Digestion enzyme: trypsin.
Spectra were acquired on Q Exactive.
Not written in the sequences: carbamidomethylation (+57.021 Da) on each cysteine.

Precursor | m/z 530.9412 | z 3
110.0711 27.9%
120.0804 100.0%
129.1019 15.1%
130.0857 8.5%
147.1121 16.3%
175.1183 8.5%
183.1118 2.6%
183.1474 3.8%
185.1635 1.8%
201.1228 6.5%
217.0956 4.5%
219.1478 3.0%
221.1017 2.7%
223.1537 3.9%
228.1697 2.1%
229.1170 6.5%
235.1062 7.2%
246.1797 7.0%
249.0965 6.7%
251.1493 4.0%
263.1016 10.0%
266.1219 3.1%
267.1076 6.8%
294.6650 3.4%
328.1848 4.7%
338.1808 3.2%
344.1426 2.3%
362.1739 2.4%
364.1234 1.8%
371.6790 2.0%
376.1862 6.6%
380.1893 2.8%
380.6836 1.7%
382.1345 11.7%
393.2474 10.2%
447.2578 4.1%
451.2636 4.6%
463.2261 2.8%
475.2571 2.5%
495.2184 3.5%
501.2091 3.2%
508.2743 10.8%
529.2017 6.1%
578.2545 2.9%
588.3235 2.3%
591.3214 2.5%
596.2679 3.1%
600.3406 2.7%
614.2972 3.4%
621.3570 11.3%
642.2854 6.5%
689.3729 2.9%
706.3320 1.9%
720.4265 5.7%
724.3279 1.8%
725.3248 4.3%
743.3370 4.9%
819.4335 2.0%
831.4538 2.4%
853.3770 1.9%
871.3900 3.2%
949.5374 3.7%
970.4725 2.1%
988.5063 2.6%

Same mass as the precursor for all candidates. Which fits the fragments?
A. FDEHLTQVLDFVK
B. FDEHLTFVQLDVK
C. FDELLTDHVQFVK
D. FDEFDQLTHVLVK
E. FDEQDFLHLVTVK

Best fit: A
Per candidate, the matched b and y ions number 13 for A, 8 for B, 5 for C, 4 for D and 4 for E.

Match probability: 99%
Peak labels: [(120.0804, "imm. F"), (110.0711, "imm. H"), (147.1121, "y1"), (129.1019, "y1-H2O"), (382.1345, "internal DEH"), (621.3570, "y5"), (508.2743, "y4"), (393.2474, "y3"), (263.1016, "b2"), (130.0857, "y1-NH3"), (235.1062, "a2"), (246.1797, "y2"), (267.1076, "internal EH"), (249.0965, "internal EH-H2O"), (376.1862, "internal LDF"), (642.2854, "b5"), (201.1228, "internal LD-CO"), (229.1170, "internal LD"), (529.2017, "b4"), (720.4265, "y6"), (743.3370, "b6"), (328.1848, "internal VLD"), (725.3248, "b6-H2O"), (251.1493, "internal HL"), (223.1537, "internal HL-CO"), (949.5374, "y8"), (495.2184, "internal DEHL"), (871.3900, "b7"), (501.2091, "a4"), (380.1893, "internal EHL"), (600.3406, "y10²⁺"), (831.4538, "y7-NH3"), (228.1697, "y2-H2O"), (853.3770, "b7-H2O"), (364.1234, "internal DEH-H2O")]